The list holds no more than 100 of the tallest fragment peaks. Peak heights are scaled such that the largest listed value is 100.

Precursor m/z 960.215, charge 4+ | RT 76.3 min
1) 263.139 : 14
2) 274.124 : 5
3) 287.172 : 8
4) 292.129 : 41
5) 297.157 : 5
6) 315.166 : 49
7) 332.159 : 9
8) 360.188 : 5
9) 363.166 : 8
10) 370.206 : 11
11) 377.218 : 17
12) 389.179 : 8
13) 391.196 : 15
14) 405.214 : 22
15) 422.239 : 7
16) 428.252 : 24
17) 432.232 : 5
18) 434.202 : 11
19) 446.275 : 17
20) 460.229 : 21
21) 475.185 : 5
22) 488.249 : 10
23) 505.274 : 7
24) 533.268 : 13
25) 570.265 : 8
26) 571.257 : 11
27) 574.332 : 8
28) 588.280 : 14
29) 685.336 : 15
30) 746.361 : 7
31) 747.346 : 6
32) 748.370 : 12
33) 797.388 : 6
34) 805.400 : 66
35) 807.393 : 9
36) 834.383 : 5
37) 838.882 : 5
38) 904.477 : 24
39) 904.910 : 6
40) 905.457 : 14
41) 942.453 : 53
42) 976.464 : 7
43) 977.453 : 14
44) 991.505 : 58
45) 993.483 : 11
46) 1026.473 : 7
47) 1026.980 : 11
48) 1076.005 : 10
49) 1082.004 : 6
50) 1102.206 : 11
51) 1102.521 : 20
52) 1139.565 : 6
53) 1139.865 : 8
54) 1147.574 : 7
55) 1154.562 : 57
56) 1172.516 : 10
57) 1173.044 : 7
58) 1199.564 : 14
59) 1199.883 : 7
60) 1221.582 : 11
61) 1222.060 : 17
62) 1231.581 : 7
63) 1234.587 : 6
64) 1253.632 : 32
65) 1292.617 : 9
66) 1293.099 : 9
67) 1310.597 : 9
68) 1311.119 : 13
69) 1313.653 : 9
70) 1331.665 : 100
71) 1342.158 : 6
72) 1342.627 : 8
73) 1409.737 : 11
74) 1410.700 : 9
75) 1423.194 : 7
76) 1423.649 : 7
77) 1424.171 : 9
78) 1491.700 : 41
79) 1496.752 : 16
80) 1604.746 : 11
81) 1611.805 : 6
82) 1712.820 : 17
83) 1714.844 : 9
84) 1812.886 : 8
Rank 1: unidentified
Observed mass: 3836.831 Da

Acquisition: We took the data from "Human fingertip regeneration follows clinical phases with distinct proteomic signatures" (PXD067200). Material from Homo sapiens was analysed. Recorded for this sample: material: wound fluid; clinical group: fingertip amputation wound; treatment: silicone finger cap. Digestion of the proteins employed trypsin. Acquired on Q Exactive HF.